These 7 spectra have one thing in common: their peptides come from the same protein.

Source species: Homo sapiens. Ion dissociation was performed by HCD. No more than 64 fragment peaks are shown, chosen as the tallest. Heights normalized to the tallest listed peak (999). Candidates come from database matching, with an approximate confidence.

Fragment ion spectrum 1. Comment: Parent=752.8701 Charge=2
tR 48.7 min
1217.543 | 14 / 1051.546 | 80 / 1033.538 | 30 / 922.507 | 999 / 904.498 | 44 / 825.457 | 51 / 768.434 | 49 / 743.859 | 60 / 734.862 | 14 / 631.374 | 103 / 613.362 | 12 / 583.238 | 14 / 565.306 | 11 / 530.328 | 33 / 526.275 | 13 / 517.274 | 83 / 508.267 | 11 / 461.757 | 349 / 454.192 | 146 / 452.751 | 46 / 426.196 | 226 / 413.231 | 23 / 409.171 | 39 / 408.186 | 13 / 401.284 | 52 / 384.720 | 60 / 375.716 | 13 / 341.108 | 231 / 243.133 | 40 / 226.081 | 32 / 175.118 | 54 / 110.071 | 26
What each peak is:
- y(1), 175.118
- y(3), 401.284
- y(4), 530.328
- y(5), 631.374
- y(6), 768.434
- y(6)++, 384.720
- y(7), 825.457
- y(7)++, 413.231
- y(8), 922.507
- y(8)++, 461.757
- y(9), 1051.546
- y(9)++, 526.275
- b(2), 226.081
- b(3), 341.108
- b(4), 454.192
- b(5), 583.238
- b(11), 1217.543
- y(5)-H2O, 613.362
- y(6)-H2O++, 375.716
- y(8)-H2O, 904.498
- y(8)-H2O++, 452.751
- y(9)-H2O, 1033.538
- y(9)-H2O++, 517.274
- a(4), 426.196
- precursor-H2O++, 743.859
- int(LE), 243.133
- Imm-H, 110.071
Suggested sequence: [-17.0265]-QNDLEPGHTELLR
Estimated confidence: firm, 99%

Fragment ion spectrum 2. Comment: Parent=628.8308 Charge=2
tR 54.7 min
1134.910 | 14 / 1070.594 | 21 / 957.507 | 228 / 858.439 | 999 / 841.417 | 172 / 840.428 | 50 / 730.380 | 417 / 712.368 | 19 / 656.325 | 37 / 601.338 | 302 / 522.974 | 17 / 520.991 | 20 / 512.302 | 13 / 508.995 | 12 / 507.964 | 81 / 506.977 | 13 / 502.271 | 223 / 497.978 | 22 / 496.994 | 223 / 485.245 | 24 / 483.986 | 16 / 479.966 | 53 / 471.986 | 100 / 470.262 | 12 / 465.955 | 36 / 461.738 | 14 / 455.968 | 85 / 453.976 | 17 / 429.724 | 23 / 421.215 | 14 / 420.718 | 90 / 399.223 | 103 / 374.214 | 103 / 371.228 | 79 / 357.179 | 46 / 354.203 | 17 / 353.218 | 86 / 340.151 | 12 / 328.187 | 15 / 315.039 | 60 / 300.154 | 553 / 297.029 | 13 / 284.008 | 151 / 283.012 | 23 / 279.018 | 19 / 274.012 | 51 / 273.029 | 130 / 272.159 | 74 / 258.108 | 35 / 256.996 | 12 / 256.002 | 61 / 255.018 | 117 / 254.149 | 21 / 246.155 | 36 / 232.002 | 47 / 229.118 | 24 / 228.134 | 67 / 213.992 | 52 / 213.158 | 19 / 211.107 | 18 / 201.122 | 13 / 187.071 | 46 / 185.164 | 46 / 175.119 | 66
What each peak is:
- y(1), 175.119
- y(2), 246.155
- y(3), 374.214
- y(4), 502.271
- y(5), 601.338
- y(6), 730.380
- y(7), 858.439
- y(7)++, 429.724
- y(8), 957.507
- y(9), 1070.594
- b(2), 187.071
- b(3), 300.154
- b(4), 399.223
- b(6), 656.325
- y(4)-NH3, 485.245
- y(6)-H2O, 712.368
- y(6)-NH3++, 357.179
- y(7)-H2O, 840.428
- y(7)-NH3, 841.417
- y(7)-H2O++, 420.718
- y(7)-NH3++, 421.215
- a(3), 272.159
- a(4), 371.228
- int(LV-CO), 185.164
- int(DL-CO), 201.122
- int(LV), 213.158
- int(VQ), 228.134
- int(DL), 229.118
- int(QE), 258.108
- int(DLV), 328.187
- int(LVQE), 470.262
Suggested sequence: ADLVQEVQQAR
Estimated confidence: firm, 99%

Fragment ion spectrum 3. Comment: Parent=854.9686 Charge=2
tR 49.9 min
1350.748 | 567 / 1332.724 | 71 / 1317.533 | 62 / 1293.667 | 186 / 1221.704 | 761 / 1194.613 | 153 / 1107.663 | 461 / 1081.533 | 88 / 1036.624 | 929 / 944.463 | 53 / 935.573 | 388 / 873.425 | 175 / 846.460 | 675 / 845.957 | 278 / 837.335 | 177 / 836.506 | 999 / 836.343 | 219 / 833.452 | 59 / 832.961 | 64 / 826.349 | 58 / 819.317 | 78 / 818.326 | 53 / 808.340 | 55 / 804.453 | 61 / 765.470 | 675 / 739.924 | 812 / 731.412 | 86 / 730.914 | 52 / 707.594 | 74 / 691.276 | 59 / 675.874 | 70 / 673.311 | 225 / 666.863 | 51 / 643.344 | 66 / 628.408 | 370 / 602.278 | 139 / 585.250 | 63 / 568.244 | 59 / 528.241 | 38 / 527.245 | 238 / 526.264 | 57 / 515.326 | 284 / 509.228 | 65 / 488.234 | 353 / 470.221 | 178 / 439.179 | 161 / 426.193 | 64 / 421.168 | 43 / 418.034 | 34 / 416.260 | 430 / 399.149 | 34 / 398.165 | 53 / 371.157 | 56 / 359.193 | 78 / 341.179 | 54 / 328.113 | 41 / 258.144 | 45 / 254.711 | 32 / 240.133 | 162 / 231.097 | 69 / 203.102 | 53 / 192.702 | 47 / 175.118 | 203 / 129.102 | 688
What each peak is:
- y(1), 175.118
- y(4), 416.260
- y(5), 515.326
- y(6), 628.408
- y(7), 765.470
- y(8), 836.506
- y(9), 935.573
- y(10), 1036.624
- y(11), 1107.663
- y(12), 1221.704
- y(13), 1350.748
- y(13)++, 675.874
- y(14)++, 739.924
- y(15)++, 804.453
- b(2), 231.097
- b(3), 359.193
- b(4), 488.234
- b(5), 602.278
- b(6), 673.311
- b(8), 873.425
- b(9), 944.463
- b(10), 1081.533
- b(11), 1194.613
- b(12), 1293.667
- y(13)-H2O, 1332.724
- y(13)-H2O++, 666.863
- y(14)-H2O++, 730.914
- y(14)-NH3++, 731.412
- b(3)-H2O, 341.179
- b(4)-H2O, 470.221
- b(5)-NH3, 585.250
- a(2), 203.102
- precursor-H2O++, 845.957
- precursor-NH3++, 846.460
- int(EK-H2O), 240.133
- int(EK), 258.144
Suggested sequence: TEKENATVAHLVGALR
Estimated confidence: firm, 99%

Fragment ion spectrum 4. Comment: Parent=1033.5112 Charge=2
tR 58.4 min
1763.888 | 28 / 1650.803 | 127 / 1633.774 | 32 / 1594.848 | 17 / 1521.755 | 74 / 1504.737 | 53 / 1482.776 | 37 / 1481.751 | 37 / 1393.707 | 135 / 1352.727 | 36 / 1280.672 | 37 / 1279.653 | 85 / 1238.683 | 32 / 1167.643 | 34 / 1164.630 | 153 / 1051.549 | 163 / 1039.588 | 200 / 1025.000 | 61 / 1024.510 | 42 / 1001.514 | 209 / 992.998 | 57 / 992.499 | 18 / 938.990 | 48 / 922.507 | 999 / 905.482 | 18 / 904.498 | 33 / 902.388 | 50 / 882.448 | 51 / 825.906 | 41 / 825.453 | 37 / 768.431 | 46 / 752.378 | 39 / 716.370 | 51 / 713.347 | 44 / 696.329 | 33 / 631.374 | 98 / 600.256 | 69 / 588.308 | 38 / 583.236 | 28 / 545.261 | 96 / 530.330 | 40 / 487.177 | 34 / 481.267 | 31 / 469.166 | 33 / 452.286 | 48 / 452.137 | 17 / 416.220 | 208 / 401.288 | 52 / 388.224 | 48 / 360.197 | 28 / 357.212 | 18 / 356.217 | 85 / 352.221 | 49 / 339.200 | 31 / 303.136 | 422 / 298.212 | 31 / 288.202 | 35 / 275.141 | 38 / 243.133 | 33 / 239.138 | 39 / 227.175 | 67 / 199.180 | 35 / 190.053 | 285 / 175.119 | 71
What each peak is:
- y(1), 175.119
- y(2), 288.202
- y(3), 401.288
- y(4), 530.330
- y(5), 631.374
- y(6), 768.431
- y(7), 825.453
- y(8), 922.507
- y(9), 1051.549
- y(10), 1164.630
- y(11), 1279.653
- y(12), 1393.707
- y(13), 1521.755
- y(14), 1650.803
- y(14)++, 825.906
- y(15), 1763.888
- y(15)++, 882.448
- y(16)++, 938.990
- b(1), 190.053
- b(2), 303.136
- b(3), 416.220
- b(4), 545.261
- b(7), 902.388
- y(8)-H2O, 904.498
- y(8)-NH3, 905.482
- y(13)-NH3, 1504.737
- y(13)-H2O++, 752.378
- y(14)-NH3, 1633.774
- b(2)-CH4SO, 239.138
- b(3)-CH4SO, 352.221
- b(4)-CH4SO, 481.267
- a(2), 275.141
- a(3), 388.224
- precursor-CH4SO++, 1001.514
- precursor-H2O++, 1024.510
- precursor-NH3++, 1025.000
- int(LL-CO), 199.180
- int(LL), 227.175
- int(LE), 243.133
- int(LLE), 356.217
- int(EQND), 487.177
Suggested sequence: [+42.0106]-M[+15.9949]LLEQNDLEPGHTELLR
Estimated confidence: firm, 99%

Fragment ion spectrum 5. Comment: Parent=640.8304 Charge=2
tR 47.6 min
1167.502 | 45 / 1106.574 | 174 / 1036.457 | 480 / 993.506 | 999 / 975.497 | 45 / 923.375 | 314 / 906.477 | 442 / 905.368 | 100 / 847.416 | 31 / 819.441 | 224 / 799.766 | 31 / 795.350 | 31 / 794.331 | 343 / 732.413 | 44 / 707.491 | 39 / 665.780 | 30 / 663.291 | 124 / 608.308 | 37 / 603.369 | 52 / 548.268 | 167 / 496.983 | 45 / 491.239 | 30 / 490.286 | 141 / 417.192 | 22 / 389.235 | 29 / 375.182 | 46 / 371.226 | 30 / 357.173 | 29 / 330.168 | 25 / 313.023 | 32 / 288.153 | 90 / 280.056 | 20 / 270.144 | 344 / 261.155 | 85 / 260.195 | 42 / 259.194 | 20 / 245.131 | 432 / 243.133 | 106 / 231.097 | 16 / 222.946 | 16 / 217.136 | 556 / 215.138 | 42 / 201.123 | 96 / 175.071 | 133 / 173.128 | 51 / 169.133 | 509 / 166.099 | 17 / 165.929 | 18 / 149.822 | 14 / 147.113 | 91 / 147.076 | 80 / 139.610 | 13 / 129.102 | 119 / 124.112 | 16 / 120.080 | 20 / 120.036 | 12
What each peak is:
- y(1), 147.113
- y(2), 260.195
- y(3), 389.235
- y(4), 490.286
- y(5), 603.369
- y(6), 732.413
- y(7), 819.441
- y(8), 906.477
- y(9), 993.506
- y(10), 1106.574
- b(2), 175.071
- b(3), 288.153
- b(4), 375.182
- y(1)-H2O, 129.102
- y(3)-H2O, 371.226
- y(9)-H2O, 975.497
- b(3)-H2O, 270.144
- b(4)-H2O, 357.173
- a(2), 147.076
- int(SL-CO), 173.128
- int(SL), 201.123
- int(LT), 215.138
- int(TE), 231.097
- int(EL), 243.133
- int(SEL), 330.168
Suggested sequence: SSLSSSELTELK
Estimated confidence: firm, 99%

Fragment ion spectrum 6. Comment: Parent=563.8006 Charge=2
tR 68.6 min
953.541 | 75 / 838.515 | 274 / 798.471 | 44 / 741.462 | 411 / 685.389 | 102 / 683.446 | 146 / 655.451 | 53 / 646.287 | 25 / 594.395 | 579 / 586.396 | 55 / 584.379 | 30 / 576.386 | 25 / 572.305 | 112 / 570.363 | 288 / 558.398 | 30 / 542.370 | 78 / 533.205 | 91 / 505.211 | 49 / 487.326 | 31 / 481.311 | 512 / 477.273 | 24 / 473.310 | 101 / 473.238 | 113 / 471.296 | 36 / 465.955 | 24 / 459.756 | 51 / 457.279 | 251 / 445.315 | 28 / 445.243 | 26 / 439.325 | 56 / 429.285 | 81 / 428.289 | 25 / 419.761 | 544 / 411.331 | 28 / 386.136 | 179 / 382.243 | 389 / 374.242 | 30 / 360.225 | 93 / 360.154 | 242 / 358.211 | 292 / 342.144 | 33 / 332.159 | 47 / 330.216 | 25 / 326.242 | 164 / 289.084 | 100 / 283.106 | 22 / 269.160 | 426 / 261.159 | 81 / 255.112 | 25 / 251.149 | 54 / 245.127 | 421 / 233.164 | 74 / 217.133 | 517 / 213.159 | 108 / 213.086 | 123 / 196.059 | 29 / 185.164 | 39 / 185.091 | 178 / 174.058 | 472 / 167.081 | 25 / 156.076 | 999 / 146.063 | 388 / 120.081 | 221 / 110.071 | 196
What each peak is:
- y(1), 156.076
- y(2), 269.160
- y(3), 382.243
- y(4), 481.311
- y(5), 594.395
- y(6), 741.462
- y(7), 838.515
- y(7)++, 419.761
- y(8), 953.541
- y(8)++, 477.273
- b(1), 174.058
- b(2), 289.084
- b(3), 386.136
- b(4), 533.205
- b(5), 646.287
- y(2)-H2O, 251.149
- a(1), 146.063
- a(4), 505.211
- int(DP-CO), 185.091
- int(LV-CO), 185.164
- int(DP), 213.086
- int(LV), 213.159
- int(PF-CO), 217.133
- int(FL-CO), 233.164
- int(PF), 245.127
- int(FL), 261.159
- int(LVL), 326.242
- int(PFL), 358.211
- int(DPF), 360.154
- int(FLV), 360.225
- int(LVLL), 439.325
- int(PFLV), 457.279
- int(DPFL), 473.238
- int(FLVL), 473.310
- int(PFLVL), 570.363
- int(PFLVLL), 683.446
- Imm-H, 110.071
- Imm-F, 120.081
Suggested sequence: [+42.0106]-MDPFLVLLH
Estimated confidence: firm, 99%

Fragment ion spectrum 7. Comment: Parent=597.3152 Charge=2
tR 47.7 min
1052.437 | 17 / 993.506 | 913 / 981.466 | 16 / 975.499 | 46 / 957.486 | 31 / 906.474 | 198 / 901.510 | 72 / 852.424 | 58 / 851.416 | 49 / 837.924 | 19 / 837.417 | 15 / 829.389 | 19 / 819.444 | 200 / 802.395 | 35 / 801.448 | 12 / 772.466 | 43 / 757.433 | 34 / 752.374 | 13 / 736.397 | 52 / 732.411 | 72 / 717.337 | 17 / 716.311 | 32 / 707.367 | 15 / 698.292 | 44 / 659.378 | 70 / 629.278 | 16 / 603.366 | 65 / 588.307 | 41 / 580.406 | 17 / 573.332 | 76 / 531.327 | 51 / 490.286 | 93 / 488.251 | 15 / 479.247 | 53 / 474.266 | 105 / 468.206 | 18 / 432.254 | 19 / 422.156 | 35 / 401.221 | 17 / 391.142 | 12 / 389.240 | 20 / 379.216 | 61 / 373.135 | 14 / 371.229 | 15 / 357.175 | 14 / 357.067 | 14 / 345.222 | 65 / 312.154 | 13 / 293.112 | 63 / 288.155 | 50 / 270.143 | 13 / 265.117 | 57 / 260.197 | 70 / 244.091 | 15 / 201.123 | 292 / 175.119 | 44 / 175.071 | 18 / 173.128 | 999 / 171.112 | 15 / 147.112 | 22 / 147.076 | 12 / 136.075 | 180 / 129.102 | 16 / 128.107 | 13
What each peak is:
- y(1), 147.112
- y(2), 260.197
- y(3), 389.240
- y(4), 490.286
- y(5), 603.366
- y(6), 732.411
- y(7), 819.444
- y(8), 906.474
- y(9), 993.506
- b(2), 201.123
- b(3), 288.155
- y(1)-H2O, 129.102
- y(3)-H2O, 371.229
- y(7)-H2O++, 401.221
- y(9)-H2O, 975.499
- y(9)-H2O++, 488.251
- b(3)-H2O, 270.143
- b(4)-H2O, 357.175
- a(2), 173.128
- precursor-H2O++, 588.307
- int(SS-CO), 147.076
- int(SS), 175.071
- int(SSSE), 391.142
Suggested sequence: SLSSSELTELK
Estimated confidence: firm, 99%

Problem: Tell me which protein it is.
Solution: FAS-associated death domain protein (FADD, Q13158).

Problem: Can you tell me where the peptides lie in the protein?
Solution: MDPFLVLLH (1-9), SSLSSSELTELK (13-24), SLSSSELTELK (14-24), MLLEQNDLEPGHTELLR (48-64), QNDLEPGHTELLR (52-64), TEKENATVAHLVGALR (151-166), ADLVQEVQQAR (174-184).

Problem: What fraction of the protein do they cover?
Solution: They cover 65 of 208 residues (31%).